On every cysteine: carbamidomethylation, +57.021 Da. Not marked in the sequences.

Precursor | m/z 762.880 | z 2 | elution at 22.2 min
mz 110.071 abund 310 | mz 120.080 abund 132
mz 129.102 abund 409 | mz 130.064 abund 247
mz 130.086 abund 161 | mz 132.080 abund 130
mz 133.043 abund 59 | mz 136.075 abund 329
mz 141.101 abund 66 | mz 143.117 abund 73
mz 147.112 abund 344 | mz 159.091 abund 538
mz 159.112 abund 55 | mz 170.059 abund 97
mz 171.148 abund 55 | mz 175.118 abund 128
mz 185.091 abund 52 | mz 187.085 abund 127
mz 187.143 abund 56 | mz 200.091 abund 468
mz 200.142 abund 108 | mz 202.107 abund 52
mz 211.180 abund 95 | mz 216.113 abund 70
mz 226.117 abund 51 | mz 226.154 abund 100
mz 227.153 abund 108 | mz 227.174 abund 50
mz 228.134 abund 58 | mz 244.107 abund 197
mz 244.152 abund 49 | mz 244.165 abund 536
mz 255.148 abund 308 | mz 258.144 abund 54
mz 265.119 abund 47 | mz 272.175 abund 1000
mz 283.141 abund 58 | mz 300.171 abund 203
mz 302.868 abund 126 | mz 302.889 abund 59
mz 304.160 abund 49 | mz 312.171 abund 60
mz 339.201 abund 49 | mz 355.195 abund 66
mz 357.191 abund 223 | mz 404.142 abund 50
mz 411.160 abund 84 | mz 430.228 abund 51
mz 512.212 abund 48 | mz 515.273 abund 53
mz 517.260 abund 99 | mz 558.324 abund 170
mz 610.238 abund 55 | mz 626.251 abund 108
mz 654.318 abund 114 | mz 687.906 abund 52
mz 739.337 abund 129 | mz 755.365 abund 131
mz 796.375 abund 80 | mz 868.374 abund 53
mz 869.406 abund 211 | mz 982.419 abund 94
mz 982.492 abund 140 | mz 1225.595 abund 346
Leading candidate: WIGWINTHSGEPK
Estimated probability: 99%
Alternative assignments: none
Modified residues: none
Calculated mass: 1523.7521 Da
Bond coverage: 10 of 12
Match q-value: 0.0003
Protein match: Immunoglobulin heavy variable 9-4 (Ighv9-4, A0A0A6YWH6)
Residues: 66-78
Order not fixed by the main ion series: W1-I2, G10-E11
Ion assignments:
  110.071 immonium H
  129.102 y1-H2O
  130.086 y1-NH3
  147.112 y1
  159.091 immonium W
  216.113 int. GW-CO
  226.154 y2-H2O
  228.134 int. IN
  244.107 int. GW
  244.165 y2
  272.175 a2
  300.171 b2
  355.195 y3-H2O
  357.191 b3
  411.160 int. HSGE
  430.228 y4
  517.260 y5
  654.318 y6
  755.365 y7
  869.406 y8
  982.492 y9
  1225.595 y11

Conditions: Sample source (organism): Mus musculus. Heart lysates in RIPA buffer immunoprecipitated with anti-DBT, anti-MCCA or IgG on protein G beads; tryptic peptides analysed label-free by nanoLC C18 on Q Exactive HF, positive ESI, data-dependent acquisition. The protein sample was treated with trypsin for digestion. Acquired with HCD fragmentation.